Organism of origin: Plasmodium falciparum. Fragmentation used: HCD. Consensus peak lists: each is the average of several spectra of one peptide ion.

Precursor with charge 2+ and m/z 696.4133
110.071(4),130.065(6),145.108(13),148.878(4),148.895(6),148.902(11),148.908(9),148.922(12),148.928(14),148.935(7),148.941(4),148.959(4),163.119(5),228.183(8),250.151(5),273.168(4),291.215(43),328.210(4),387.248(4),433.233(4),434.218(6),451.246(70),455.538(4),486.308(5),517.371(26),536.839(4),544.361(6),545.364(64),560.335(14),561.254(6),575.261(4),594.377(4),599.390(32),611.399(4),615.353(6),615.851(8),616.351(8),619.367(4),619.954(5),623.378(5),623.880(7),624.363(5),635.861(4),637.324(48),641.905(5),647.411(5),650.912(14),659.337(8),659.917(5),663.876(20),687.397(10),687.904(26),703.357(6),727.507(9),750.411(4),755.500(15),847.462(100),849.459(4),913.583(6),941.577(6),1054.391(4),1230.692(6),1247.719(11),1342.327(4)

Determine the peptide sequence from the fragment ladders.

The precursor at m/z 696.4133 with charge 2+ has a neutral mass of 1390.812 Da.

y series | from C-terminus | start H2O + H+ (19.018):
y1 291.215: +272.197 = K(+144.10)
y(n) 451.246: +160.031 = possibly C + G
y(n) 637.324: +186.078 = W
y(n) 750.411: +113.087 = L/I
y(n) 847.462: +97.051 = P
Last y ion to whole peptide (MH+): 544.36 = possibly K(+144.10) + Q, after taking off the terminal +144.10

Reading from the N-terminal end, the b series starts at a proton (1.007):
b1 273.168: +272.161 = Q with the terminal +144.10
b2 545.364: +272.196 = K(+144.10)
b4 755.500: +210.136 = possibly L/I + P
b5 941.577: +186.077 = W
The last b ion falls 432.23 short of MH+ minus water, which corresponds to residues left unassigned

Result: [iTRAQ4plex]-QK[iTRAQ4plex]PLW(160.031 Da)K[iTRAQ4plex], incomplete where a mass is shown. Any L could be I.

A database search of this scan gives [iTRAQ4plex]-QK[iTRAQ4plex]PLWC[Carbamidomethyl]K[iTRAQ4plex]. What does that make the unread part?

Gap 160.031 -> C[Carbamidomethyl] (160.031)
Calculated mass 1390.812 Da; observed 1390.812 Da.

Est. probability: 0.99
What each peak is: y(5) = 847.462; y(2) = 451.246; b(2) = 545.364; y(3) = 637.324; y(1) = 291.215; a(2) = 517.371; precursor-NH3++ = 687.904; b(4) = 755.500; y(6)++ = 560.335; tag ion = 145.108; a(4) = 727.507; b(5) = 941.577; a(5) = 913.583; y(2)-NH3 = 434.218; y(2)-H2O = 433.233; y(4) = 750.411; b(1) = 273.168